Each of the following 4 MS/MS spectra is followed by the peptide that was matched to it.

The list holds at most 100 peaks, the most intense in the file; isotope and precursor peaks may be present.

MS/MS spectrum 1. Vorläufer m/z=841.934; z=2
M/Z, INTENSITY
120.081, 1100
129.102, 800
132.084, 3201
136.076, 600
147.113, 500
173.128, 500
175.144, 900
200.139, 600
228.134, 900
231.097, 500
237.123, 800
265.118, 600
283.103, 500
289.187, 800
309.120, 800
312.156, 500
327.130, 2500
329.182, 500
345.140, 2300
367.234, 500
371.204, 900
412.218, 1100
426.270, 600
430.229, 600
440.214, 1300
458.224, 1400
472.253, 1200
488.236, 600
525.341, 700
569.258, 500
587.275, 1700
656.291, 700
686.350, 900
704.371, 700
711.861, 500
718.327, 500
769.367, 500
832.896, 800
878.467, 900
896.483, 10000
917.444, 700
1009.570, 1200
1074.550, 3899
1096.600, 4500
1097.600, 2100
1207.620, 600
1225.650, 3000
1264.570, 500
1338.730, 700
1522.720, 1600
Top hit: ETNLESLPLVDTHSK
Confidence in the match: almost certain, 99%
Protein's organism: Mus musculus
Explained peaks:
147.113  y1
371.204  y3
472.253  y4
686.350  y6
896.483  y8
1009.570  y9
1225.650  y11
1338.730  y12
231.097  b2
345.140  b3
458.224  b4
587.275  b5
1096.600  b10
129.102  y1-H2O
878.467  y8-H2O
1207.620  y11-H2O
327.130  b3-H2O
440.214  b4-H2O
569.258  b5-H2O
656.291  b6-H2O
769.367  b7-H2O
430.229  a4
200.139  int NL-CO
228.134  int NL
329.182  int TNL
1097.600  b10 M+1

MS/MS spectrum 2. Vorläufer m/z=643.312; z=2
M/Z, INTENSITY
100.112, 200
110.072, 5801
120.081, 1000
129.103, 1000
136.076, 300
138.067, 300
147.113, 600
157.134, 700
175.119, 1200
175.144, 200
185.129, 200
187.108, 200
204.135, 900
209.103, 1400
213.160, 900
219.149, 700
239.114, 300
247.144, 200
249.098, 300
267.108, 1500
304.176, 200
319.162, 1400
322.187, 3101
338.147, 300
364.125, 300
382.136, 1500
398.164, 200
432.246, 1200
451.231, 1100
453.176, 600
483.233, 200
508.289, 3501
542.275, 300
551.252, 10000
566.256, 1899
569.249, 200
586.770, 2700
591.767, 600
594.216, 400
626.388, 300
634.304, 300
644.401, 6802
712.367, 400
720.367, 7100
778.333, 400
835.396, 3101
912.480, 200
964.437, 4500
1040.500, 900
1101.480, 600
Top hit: LAHEDPDYGLR
Confidence in the match: almost certain, 99%
Protein's organism: Bos taurus
Explained peaks:
175.119  y1
508.289  y4
720.367  y6
835.396  y7
964.437  y8
551.252  y9^2
586.770  y10^2
185.129  b2
322.187  b3
451.231  b4
566.256  b5
778.333  b7
304.176  b3-H2O
157.134  a2
634.304  precursor-H2O^2
209.103  int AH
239.114  int HE-CO
249.098  int HE-H2O
267.108  int HE
338.147  int AHE
364.125  int HED-H2O
382.136  int HED
453.176  int AHED
110.072  immonium H
136.076  immonium Y

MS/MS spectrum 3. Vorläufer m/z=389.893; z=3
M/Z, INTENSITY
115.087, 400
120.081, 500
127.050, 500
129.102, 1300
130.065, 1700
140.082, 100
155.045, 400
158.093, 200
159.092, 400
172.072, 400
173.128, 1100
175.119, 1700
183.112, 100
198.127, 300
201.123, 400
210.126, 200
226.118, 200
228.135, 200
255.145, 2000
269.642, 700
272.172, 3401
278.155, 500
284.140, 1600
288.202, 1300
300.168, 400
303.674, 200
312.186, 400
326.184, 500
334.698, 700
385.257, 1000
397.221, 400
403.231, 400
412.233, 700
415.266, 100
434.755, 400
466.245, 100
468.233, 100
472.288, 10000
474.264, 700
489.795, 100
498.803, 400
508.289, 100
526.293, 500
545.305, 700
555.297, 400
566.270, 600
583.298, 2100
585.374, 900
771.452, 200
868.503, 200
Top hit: GNKPWISLPR
Confidence in the match: almost certain, 99%
Explained peaks:
175.119  y1
272.172  y2
385.257  y3
472.288  y4
585.374  y5
771.452  y6
868.503  y7
434.755  y7^2
498.803  y8^2
172.072  b2
300.168  b3
397.221  b4
583.298  b5
158.093  y1-NH3
255.145  y2-NH3
228.135  y4-NH3^2
489.795  y8-H2O^2
155.045  b2-NH3
566.270  b5-NH3
173.128  int IS-CO
183.112  int IS-H2O
201.123  int IS
284.140  int PW
412.233  int KPW
159.092  immonium W

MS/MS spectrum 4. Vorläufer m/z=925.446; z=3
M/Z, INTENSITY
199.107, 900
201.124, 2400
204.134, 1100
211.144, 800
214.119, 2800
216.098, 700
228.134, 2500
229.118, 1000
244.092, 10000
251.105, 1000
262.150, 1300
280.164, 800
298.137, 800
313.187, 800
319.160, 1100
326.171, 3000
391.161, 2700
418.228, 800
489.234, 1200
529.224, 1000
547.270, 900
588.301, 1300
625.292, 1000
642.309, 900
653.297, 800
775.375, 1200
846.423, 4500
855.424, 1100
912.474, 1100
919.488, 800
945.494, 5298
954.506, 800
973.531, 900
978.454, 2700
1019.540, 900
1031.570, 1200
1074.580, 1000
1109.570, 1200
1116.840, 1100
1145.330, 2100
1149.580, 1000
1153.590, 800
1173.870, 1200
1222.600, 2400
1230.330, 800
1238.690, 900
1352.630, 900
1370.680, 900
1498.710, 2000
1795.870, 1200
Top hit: DQFPEVYVPTVFENYVADIEVDGK isolated at M+1
Confidence in the match: highly likely, 90%
Explained peaks:
204.134  y2
319.160  y3
418.228  y4
547.270  y5
775.375  y7
846.423  y8
945.494  y9
1222.600  y11
1498.710  y13
1795.870  y16
244.092  b2
391.161  b3
978.454  b8
216.098  a2
199.107  int PT
201.124  int TV
229.118  int EV
326.171  int PEV
489.234  int PEVY
588.301  int PEVYV

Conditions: The sample material stems from Mus musculus. Cleaved with trypsin. Spectrometer: Q Exactive.